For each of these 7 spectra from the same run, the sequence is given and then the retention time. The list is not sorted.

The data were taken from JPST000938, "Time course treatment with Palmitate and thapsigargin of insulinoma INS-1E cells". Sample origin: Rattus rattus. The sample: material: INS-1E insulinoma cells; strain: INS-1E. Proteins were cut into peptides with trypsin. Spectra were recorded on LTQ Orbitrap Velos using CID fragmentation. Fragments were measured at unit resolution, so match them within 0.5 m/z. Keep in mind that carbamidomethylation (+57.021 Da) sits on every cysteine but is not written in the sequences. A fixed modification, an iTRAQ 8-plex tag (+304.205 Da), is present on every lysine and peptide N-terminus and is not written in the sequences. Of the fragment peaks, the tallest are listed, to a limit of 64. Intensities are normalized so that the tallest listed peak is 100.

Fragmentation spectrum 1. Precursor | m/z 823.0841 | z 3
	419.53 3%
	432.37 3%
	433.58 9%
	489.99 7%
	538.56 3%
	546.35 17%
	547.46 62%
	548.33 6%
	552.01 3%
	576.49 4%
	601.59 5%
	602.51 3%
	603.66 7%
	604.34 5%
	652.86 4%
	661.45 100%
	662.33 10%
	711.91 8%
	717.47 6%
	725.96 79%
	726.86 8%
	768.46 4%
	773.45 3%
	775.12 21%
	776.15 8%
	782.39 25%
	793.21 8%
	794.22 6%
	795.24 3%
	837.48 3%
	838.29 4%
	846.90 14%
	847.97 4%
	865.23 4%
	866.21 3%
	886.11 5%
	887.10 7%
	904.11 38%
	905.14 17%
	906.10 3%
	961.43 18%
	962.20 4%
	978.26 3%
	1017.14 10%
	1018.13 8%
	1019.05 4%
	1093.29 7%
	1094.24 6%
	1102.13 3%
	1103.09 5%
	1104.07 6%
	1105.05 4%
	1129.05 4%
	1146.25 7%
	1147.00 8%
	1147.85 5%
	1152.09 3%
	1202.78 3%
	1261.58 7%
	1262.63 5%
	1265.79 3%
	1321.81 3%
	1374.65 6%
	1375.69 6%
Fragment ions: y5 = 546.35 | y7 +ND = 775.12 | y8 +E = 904.11 | y9 +I = 1017.14 | y10 +E = 1146.25 | b4 = 865.23 | b4++ = 433.58 | b5 +L = 978.26 | b6 +D = 1093.29 | b6++ = 547.46 | b9++ +LDE = 725.96 | b10++ +I = 782.39 | b11++ +E = 846.90 | b13++ +ND = 961.43 | b17++ = 1147.00 | b8++ or y6 = 661.45 | y14-NH3++ or y14-H2O++ = 793.21 | y7 isotope = 776.15 | b4 isotope = 866.21 | y8 isotope = 905.14 | y9 isotope = 1018.13
Match: REFQLDLDEIENDNGTVR 0.99
RT (min): 51.2

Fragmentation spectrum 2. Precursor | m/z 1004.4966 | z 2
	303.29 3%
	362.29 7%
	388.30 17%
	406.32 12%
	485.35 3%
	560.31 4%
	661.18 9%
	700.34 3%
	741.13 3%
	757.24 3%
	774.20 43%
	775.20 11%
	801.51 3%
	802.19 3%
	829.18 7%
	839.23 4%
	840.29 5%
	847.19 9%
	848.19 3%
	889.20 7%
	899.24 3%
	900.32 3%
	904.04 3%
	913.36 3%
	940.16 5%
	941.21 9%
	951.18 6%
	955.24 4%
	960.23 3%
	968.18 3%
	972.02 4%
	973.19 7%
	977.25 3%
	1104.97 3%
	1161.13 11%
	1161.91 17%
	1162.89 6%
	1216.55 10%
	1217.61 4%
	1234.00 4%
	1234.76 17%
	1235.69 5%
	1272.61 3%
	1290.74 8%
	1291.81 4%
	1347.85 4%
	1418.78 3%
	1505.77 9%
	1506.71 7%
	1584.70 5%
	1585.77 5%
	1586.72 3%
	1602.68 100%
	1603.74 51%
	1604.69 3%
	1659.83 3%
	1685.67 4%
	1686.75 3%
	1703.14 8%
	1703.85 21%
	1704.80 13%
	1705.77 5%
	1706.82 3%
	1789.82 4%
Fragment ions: y2 +QR = 303.29 | y4 +QE = 560.31 | y5 +T = 661.18 | y6 +L = 774.20 | y11 = 1290.74 | y12 +Q = 1418.78 | y13 +S = 1505.77 | y14 +P = 1602.68 | b1 +T = 406.32 | b5 = 847.19 | b9 = 1234.76 | y6-NH3 = 757.24 | y11-H2O = 1272.61 | y14-H2O = 1584.70 | b2-H2O = 485.35 | b4-H2O = 700.34 | b9-H2O = 1216.55 | y6 isotope = 775.20 | b5 isotope = 848.19 | b9 isotope = 1235.69 | y11 isotope = 1291.81 | y13 isotope = 1506.71 | y14 isotope = 1603.74
Match: TPSQEGSQDLTQEQR 0.99
RT (min): 18.5

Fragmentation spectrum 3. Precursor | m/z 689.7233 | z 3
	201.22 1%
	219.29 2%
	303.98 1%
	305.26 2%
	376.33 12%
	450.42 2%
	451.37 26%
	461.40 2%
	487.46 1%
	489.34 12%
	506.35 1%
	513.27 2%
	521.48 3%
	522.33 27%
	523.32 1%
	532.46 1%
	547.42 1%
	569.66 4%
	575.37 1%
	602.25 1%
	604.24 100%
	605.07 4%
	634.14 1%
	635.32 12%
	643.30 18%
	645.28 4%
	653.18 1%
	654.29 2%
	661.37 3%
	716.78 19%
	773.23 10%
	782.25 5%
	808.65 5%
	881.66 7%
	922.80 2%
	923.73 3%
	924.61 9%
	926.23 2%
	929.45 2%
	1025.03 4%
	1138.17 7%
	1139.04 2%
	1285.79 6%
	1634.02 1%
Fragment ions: y1 +K = 451.37 | y2 +A = 522.33 | y3 +L = 635.32 | y4 +F = 782.25 | y5 +F = 929.45 | b7++ = 569.66 | b8 +F = 1285.79 | b8++ = 643.30 | b9++ +F = 716.78 | b10++ +L = 773.23 | y2 isotope = 523.32
Match: EVYDDVLFFLAK 0.99
RT (min): 66.7

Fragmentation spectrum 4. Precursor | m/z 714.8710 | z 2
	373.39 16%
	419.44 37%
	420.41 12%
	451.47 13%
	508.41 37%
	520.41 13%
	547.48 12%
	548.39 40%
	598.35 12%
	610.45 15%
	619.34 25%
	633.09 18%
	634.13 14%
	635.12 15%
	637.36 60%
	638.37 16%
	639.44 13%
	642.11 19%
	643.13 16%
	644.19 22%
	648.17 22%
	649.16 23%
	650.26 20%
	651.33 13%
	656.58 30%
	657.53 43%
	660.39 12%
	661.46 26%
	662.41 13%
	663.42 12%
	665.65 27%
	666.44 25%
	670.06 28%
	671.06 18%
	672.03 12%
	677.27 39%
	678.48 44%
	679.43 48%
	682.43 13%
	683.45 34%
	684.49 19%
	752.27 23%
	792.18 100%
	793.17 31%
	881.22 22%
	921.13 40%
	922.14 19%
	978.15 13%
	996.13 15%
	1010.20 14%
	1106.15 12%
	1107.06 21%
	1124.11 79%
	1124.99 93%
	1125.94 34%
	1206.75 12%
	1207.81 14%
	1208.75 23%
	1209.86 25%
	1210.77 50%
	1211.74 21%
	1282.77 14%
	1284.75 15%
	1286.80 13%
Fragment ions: y1 +K = 451.47 | y2 +G = 508.41 | y3 +E = 637.36 | y4 +D = 752.27 | y5 +E = 881.22 | b1 +N = 419.44 | b2 +E = 548.39 | b3 +E = 677.27 | b4 +D = 792.18 | b5 +E = 921.13 | y3-H2O = 619.34 | b3-NH3 = 660.39 | a2 = 520.41 | a3 = 649.16 | b1 isotope = 420.41 | y3 isotope = 638.37 | b4 isotope = 793.17 | b5 isotope = 922.14
Match: NEEDEGK 0.99
RT (min): 11.2

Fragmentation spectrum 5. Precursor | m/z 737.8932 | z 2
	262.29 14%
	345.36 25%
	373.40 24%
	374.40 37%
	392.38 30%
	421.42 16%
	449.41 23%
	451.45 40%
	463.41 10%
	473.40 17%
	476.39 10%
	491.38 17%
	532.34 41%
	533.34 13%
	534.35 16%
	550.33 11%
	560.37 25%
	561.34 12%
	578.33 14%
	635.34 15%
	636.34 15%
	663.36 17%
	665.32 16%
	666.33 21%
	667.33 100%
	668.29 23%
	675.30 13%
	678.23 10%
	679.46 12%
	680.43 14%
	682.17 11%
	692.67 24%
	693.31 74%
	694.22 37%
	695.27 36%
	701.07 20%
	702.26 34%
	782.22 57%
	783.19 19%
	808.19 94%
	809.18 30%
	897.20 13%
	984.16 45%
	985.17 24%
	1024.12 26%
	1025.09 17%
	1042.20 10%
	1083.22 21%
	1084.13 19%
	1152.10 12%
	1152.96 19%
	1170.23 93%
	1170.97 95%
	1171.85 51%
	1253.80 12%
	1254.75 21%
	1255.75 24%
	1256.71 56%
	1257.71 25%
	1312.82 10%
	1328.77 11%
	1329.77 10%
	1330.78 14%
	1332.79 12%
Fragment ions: y1 +K = 451.45 | y3 +SE = 667.33 | y4 +D = 782.22 | y5 +D = 897.20 | y5++ = 449.41 | y6 +S = 984.16 | y7 +V = 1083.22 | b2 +SV = 491.38 | b3 +S = 578.33 | b4 +D = 693.31 | b5 +D = 808.19 | b3-H2O = 560.37 | b4-H2O = 675.30 | a3 = 550.33 | b3-H2O isotope = 561.34 | y3 isotope = 668.29 | b4 isotope = 694.22 | y4 isotope = 783.19 | b5 isotope = 809.18 | y6 isotope = 985.17
Match: SVSDDSEK 0.99
RT (min): 12.6

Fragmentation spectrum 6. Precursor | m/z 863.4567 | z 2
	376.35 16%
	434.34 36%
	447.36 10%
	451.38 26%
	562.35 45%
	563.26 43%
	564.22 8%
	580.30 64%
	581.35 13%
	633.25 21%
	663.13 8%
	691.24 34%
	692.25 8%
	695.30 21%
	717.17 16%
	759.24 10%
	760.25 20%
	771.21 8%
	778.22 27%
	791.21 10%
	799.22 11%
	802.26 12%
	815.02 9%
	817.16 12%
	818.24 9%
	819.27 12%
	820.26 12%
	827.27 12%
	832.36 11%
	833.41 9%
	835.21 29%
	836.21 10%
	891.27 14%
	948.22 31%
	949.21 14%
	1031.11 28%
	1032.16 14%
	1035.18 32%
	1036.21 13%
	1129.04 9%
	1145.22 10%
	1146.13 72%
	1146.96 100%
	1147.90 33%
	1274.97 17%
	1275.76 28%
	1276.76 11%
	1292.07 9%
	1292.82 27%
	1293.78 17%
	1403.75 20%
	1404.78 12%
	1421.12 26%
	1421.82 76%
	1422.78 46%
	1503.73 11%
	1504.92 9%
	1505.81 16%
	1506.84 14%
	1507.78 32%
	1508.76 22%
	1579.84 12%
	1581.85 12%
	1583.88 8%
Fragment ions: y1 +K = 451.38 | y2 +E = 580.30 | y3 +D = 695.30 | y5 +PV = 891.27 | y6 +G = 948.22 | y7 +S = 1035.18 | y9 +EQ = 1292.82 | b1 +E = 434.34 | b3 +EQ = 691.24 | b4 +S = 778.22 | b5 +G = 835.21 | b4-H2O = 760.25 | a3 = 663.13 | y2 isotope = 581.35 | b3 isotope = 692.25 | b5 isotope = 836.21 | y6 isotope = 949.21 | y7 isotope = 1036.21 | y9 isotope = 1293.78
Match: EEQSGPVDEK 0.99
RT (min): 15.7

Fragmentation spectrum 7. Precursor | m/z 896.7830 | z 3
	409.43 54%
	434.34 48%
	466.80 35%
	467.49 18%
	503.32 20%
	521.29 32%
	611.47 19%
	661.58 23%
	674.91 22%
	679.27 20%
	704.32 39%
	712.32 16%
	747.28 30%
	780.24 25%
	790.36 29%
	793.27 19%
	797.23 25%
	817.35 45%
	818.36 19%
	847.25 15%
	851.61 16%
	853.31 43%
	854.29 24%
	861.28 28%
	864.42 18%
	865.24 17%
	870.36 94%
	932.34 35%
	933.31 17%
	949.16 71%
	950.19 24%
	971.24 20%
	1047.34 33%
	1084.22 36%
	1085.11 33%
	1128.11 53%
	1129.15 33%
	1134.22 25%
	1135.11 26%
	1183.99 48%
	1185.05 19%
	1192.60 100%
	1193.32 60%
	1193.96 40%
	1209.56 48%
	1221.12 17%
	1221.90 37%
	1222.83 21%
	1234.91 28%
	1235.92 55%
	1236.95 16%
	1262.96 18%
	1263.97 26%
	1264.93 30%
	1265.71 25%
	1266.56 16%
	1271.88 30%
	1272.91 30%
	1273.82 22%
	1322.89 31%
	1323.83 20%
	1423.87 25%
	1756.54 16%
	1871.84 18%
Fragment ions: y3 +KPR = 704.32 | y4 +I = 817.35 | y4++ = 409.43 | y5 +D = 932.34 | y5++ = 466.80 | y6 +D = 1047.34 | y8++ +SS = 611.47 | y9 +T = 1322.89 | y10 +T = 1423.87 | y10++ = 712.32 | y14++ = 870.36 | y16++ +SD = 971.24 | y18++ +PE = 1084.22 | y19++ +S = 1128.11 | b1 +E = 434.34 | b2 +S = 521.29 | b4 +PE = 747.28 | b6 +SD = 949.16 | b15 = 1756.54 | b16 +D = 1871.84 | b18++ +IK = 1209.56 | b11-H2O++ = 674.91 | y4 isotope = 818.36 | y5 isotope = 933.31 | b6 isotope = 950.19 | y9 isotope = 1323.83
Match: ESPESDTGSATTSSDDIKPR 0.99
RT (min): 26.0